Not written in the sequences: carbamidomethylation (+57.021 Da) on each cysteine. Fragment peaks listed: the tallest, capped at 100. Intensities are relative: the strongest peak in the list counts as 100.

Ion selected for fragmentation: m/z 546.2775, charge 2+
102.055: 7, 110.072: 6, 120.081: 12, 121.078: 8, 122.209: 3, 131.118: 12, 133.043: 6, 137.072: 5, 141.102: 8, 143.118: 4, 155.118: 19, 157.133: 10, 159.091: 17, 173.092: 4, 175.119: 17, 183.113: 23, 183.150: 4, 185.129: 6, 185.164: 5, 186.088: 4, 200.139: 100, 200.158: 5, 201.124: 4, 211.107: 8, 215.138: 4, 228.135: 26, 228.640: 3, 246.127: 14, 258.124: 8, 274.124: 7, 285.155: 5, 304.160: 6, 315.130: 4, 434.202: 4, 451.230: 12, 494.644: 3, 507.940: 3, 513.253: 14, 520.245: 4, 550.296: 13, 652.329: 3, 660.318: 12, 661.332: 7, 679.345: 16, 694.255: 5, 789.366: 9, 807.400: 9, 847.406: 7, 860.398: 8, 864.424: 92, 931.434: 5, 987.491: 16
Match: NLGQEVFER
ID confidence: high, 99%
PTMs: none
Elemental formula: C47H74N14O16
Monoisotopic mass: 1090.5407 Da
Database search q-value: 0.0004
Residues whose order the peaks leave open: N1-L2
Peaks accounted for:
102.055 → imm(E)
120.081 → imm(F)
175.119 → y1
186.088 → int. GQ
200.139 → a2
211.107 → b2-17
228.135 → b2
285.155 → b3
304.160 → y2
315.130 → int. GQE
434.202 → y3-17
451.230 → y3
550.296 → y4
661.332 → y5-18
679.345 → y5
807.400 → y6
847.406 → y7-17
864.424 → y7

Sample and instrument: The sample analysed here came from Physcomitrium patens. Sample conditions: material: protonema; treatment: low light; mixed genotypes: wild type background (plastid roGFP2 sensor line) and gr1 knockout. The protease here was trypsin. Which instrument and fragmentation? Q Exactive and HCD.